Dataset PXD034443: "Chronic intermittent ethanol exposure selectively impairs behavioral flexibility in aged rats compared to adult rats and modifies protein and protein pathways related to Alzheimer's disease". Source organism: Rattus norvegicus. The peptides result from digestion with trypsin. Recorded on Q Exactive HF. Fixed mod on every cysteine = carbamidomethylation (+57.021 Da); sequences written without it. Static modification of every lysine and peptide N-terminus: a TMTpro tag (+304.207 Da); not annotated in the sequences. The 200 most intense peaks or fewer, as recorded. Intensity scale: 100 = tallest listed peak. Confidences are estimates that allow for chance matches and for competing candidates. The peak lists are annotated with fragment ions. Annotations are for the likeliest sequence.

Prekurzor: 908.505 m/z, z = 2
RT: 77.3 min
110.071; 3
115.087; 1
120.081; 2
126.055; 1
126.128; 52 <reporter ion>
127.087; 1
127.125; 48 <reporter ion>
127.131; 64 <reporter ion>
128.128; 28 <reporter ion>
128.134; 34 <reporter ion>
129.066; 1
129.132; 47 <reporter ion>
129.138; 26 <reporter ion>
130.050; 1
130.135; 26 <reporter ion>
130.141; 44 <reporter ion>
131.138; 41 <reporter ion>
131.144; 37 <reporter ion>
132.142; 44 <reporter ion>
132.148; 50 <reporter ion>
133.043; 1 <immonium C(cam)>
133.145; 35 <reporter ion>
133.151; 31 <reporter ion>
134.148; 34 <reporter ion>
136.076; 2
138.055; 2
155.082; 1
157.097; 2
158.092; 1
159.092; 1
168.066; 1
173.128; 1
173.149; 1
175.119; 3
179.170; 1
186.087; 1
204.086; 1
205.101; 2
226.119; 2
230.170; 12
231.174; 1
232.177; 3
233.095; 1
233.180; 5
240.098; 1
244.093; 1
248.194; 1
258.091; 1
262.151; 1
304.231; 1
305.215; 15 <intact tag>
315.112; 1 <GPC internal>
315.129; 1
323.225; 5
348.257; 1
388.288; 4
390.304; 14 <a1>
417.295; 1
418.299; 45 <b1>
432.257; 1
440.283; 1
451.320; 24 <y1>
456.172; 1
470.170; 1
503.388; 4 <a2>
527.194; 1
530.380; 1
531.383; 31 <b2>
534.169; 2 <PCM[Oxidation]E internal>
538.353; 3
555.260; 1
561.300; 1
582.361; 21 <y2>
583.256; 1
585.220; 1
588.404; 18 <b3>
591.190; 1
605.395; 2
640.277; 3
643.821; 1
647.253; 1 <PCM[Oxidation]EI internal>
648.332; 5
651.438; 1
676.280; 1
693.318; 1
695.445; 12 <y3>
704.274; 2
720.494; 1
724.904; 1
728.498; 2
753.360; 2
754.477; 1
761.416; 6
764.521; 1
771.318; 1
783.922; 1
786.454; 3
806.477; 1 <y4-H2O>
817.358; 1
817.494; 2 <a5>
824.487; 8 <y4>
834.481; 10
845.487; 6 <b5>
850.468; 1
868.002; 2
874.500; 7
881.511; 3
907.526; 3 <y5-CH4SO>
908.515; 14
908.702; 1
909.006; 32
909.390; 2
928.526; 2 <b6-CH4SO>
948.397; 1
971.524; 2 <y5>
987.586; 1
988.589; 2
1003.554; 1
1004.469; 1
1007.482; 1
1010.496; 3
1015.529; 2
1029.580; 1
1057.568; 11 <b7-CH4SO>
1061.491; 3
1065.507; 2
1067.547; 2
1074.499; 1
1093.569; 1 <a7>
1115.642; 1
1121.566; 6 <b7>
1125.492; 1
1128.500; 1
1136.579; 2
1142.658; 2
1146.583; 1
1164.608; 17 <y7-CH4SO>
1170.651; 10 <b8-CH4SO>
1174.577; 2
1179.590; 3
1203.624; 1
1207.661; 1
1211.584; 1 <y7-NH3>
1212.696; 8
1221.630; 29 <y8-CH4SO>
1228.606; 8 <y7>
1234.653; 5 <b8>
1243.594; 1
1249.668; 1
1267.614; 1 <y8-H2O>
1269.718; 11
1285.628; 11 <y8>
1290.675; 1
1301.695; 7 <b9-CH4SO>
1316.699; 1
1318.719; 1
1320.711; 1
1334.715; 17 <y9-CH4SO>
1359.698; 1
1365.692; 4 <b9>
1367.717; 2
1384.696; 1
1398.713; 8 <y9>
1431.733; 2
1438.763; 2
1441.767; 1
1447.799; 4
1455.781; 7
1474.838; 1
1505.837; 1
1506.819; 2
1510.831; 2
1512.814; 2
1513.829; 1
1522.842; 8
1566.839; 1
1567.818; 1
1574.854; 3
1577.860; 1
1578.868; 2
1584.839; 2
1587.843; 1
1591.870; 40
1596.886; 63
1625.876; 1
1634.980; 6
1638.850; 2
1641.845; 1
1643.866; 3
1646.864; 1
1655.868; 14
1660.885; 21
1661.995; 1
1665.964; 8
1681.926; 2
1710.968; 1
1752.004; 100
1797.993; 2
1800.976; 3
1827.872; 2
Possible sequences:
  LLGPCM[Oxidation]EIMK | confident, 99%
PTMs: oxidation on M6
Formula: C67[13C]14H140N14[15N]4O21S3
Measured neutral mass: 1814.995 Da